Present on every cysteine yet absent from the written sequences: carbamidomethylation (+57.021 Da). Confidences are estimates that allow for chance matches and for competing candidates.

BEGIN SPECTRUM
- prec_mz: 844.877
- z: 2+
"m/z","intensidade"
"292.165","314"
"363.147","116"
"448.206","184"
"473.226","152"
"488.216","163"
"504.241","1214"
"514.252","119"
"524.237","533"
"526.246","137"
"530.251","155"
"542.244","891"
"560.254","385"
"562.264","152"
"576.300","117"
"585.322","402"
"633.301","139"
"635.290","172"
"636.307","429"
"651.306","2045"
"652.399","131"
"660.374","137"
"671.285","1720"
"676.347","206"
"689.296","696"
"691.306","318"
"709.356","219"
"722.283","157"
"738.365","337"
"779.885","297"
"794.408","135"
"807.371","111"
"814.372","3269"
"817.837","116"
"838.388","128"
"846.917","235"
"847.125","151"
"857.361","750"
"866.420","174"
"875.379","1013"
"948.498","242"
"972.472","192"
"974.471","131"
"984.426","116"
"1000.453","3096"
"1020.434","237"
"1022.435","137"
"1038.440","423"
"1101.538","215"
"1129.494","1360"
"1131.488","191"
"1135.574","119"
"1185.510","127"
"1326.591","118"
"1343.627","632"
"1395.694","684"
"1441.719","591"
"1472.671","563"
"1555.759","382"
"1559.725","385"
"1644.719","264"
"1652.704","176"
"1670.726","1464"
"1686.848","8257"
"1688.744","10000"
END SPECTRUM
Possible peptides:
#1 ESEK[hydroxyisobutyryl]EWYFGNADK (confidence 90%)
Mods: hydroxyisobutyrylation on K4
Elemental formula: C76H105N17O27
Share of listed intensity explained: 60%
Taxon: Mus musculus
Measured neutral mass: 1687.739 Da
Residues the ladder does not order: E1-S2, G9-K13
Peak annotations: 473.226 internal-EK[hydroxyisobutyryl]E | 504.241 y5 | 542.244 b4-H2O | 560.254 b4 | 633.301 y6-H2O | 651.306 y6 | 671.285 b5-H2O | 689.296 b5 | 814.372 y7 | 857.361 b6-H2O | 875.379 b6 | 1000.453 y8 | 1020.434 b7-H2O | 1038.440 b7 | 1129.494 y9 | 1185.510 b8 | 1326.591 y10-NH3 | 1343.627 y10 | 1472.671 y11 | 1688.744 prec

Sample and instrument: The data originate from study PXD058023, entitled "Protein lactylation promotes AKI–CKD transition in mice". In terms of species, the sample is from Mus musculus. Conditions of this sample: material: kidney. Proteolysis: trypsin. Data were collected on timsTOF Pro. These are deconvoluted peaks, so an ion of higher charge, the precursor included, can appear at its 1+ m/z.